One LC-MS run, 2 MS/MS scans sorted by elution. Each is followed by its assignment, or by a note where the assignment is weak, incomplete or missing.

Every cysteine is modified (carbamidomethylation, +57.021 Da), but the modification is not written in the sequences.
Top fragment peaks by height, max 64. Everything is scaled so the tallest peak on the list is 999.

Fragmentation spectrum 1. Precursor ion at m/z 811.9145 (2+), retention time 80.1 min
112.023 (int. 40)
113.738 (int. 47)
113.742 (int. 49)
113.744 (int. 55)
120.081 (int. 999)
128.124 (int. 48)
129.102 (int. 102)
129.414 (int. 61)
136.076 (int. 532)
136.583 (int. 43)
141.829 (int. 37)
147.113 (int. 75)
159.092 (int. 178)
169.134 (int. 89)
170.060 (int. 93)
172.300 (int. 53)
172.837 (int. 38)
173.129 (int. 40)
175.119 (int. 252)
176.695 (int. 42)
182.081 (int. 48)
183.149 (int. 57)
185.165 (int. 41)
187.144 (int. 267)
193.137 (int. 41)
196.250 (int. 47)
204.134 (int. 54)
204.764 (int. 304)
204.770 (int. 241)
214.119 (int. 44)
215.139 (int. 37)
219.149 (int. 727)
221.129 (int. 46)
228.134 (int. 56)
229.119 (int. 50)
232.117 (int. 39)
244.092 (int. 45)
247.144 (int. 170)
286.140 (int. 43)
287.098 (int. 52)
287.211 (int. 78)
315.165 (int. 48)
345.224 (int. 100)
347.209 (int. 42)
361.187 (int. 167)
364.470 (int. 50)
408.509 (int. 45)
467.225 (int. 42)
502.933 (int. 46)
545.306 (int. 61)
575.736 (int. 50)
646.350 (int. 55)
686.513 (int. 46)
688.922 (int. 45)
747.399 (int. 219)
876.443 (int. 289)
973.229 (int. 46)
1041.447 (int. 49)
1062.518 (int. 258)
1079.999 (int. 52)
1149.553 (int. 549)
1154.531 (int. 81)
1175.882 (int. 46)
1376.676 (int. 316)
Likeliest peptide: FVGGLSWETTAEGLR
Assignment confidence: secure
Other possibilities: none
Molecular formula: C73H111N19O23; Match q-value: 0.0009; Precursor neutral mass: 1621.814 Da
Matched peaks:
F immonium: 120.081
W immonium: 159.092
y1: 175.119
int(VGG): 214.119
a2: 219.149
int(GGL): 228.134
b2: 247.144
int(GGLS): 315.165
y3: 345.224
b4: 361.187
y5: 545.306
y6: 646.350
y7: 747.399
y8: 876.443
y9: 1062.518
b11: 1149.553
y13: 1376.676

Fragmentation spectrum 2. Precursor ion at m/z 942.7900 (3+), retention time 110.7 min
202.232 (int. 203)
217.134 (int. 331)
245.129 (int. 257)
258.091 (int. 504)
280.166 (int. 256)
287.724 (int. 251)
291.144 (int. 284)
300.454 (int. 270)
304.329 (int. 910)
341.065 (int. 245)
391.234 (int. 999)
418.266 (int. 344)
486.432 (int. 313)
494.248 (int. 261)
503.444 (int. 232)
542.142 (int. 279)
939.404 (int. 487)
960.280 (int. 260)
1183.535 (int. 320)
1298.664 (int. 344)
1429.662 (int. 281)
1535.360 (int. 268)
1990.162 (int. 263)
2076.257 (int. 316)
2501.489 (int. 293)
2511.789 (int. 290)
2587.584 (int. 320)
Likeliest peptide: DHLTVDEEPFFVLNSDVVCAFPFK via the M+1 peak
Assignment confidence: uncertain
Other possibilities: none
Precursor neutral mass: 2825.348 Da (M+1 peak)
Matched peaks:
y3: 391.234
b8: 939.404
b10: 1183.535
b12: 1429.662

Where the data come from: Proteins were proteolysed with trypsin. The mass spectrometer used for acquisition was Q Exactive.